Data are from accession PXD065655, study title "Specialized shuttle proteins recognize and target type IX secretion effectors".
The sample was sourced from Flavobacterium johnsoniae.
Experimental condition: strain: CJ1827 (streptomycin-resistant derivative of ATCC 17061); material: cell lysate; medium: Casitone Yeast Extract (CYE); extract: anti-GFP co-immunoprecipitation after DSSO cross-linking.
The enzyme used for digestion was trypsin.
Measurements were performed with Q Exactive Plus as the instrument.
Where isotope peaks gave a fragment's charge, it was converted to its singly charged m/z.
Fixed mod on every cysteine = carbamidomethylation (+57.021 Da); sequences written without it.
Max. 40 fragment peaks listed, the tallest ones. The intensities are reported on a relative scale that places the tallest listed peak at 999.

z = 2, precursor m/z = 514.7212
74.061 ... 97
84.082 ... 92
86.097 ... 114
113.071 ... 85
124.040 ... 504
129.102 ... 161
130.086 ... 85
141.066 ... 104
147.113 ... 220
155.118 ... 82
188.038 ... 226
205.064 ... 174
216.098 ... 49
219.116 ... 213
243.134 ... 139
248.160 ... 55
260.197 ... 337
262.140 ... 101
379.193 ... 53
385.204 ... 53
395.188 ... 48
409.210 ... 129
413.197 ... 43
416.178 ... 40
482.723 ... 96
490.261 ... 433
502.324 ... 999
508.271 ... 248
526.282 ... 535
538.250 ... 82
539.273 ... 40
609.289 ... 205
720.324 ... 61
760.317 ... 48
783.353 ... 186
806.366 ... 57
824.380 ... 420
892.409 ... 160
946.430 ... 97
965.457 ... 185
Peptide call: GM(ox)SQAEFDK
How sure: very strong, 99%
PTMs: oxidation on M2 | Molecular formula: C42H65N11O17S | Calculated monoisotopic mass: 1027.4281 Da | Precursor mass error: -0.2 ppm | Matched intensity: 29% | Cleavages seen: 6 of 8 | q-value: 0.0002 | Species: Flavobacterium johnsoniae | Observed mass: 1027.428 Da | Order not shown by the fragments: G1-M2, S3-Q4
Interpreted peaks: y1 +K = 147.113; y2 +D = 262.140; y3 +F = 409.210; y4 +E = 538.250; y5 +A = 609.289; y7 +SQ = 824.380; b2 +GM(ox) = 205.064; y1-H2O = 129.102; y1-NH3 = 130.086; y6-NH3 = 720.324; y7-H2O = 806.366; b2-CH4SO = 141.066; prec-CH4SO^2+ = 482.723; SQAE internal = 416.178; Imm-K-NH3 = 84.082